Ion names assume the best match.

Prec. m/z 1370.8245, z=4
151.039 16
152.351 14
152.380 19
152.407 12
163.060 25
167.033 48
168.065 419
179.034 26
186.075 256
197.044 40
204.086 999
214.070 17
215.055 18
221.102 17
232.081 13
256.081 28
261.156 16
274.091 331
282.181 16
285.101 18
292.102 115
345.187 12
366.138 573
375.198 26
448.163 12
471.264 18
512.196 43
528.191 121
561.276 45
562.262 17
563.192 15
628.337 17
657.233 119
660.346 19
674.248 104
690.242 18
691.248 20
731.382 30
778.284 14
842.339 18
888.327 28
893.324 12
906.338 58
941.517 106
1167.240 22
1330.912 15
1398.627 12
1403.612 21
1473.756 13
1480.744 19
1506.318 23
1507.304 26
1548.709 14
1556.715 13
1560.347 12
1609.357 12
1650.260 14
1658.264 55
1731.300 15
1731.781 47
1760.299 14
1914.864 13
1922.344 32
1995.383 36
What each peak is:
261.156	y3
375.198	y4
561.276	y5
660.346	y6
731.382	y7
941.517	y9
471.264	y9^2
285.101	b2
448.163	b3
563.192	b4
691.248	b5
778.284	b6
906.338	b7
221.102	b2-CH4SO
842.339	b7-CH4SO
888.327	b7-H2O
168.065	ox HexNAc-2H2O
186.075	ox HexNAc-H2O
204.086	ox HexNAc
274.091	ox NeuAc-H2O
292.102	ox NeuAc
366.138	ox HexHexNAc
512.196	ox HexHexNAcFuc
528.191	ox Hex2HexNAc
657.233	ox HexHexNAcNeuAc
1548.709	Y0^2
1650.260	Y1^2
282.181	PIA internal
Ranking:
- M(+15.99)HYDQSQPPYYN(+2383.84)VTAMNVPIAVWNGGK 90%
Mods: oxidation on M1 and an N-glycan of composition HexNAc4Hex7Fuc1NeuAc1 on N12 | Cleavages seen: 12 of 26 | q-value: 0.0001 | Observed mass: 5479.269 Da | Order not shown by the fragments: M1-H2, P8-V18, P19-I20, G25-K27

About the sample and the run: enzyme=trypsin. The technique used to fragment the peptides was HCD.